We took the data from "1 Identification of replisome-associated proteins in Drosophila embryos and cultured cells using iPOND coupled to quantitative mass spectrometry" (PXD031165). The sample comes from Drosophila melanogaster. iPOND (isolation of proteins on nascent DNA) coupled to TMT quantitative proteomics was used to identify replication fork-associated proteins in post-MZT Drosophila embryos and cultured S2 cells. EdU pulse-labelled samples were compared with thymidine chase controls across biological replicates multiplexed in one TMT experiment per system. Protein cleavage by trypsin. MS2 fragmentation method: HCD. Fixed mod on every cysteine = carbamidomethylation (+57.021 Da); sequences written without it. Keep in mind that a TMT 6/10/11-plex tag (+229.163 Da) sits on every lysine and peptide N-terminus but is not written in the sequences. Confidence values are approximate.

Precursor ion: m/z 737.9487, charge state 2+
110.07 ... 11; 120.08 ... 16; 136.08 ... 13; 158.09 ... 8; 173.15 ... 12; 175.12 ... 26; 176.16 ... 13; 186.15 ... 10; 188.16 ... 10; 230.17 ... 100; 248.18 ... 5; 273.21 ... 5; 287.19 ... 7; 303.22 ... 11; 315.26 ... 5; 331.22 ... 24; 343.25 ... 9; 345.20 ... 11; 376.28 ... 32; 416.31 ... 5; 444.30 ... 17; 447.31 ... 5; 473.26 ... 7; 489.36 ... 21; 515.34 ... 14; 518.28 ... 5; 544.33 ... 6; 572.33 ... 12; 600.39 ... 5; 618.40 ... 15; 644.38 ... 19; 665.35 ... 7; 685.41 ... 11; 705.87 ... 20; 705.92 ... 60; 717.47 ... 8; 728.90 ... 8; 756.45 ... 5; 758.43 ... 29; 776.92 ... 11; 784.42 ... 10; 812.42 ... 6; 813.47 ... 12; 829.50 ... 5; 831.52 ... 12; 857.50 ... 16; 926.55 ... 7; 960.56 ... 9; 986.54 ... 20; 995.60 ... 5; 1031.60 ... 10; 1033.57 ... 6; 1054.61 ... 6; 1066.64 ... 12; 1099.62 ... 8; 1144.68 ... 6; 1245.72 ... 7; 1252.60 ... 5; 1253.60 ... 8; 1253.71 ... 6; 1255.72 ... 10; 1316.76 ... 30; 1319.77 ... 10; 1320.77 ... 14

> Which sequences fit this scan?
#1 TLAENVELK - 99%

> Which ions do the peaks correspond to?
230.17 (whole tag); 303.22 (a_1); 331.22 (b_1); 376.28 (y_1); 416.31 (a_2); 444.30 (b_2); 489.36 (y_2); 515.34 (b_3); 600.39 (y_3-H2O); 618.40 (y_3); 644.38 (b_4); 717.47 (y_4); 758.43 (b_5); 829.50 (a_6); 831.52 (y_5); 857.50 (b_6); 960.56 (y_6); 986.54 (b_7); 1031.60 (y_7); 1099.62 (b_8); 1144.68 (y_8)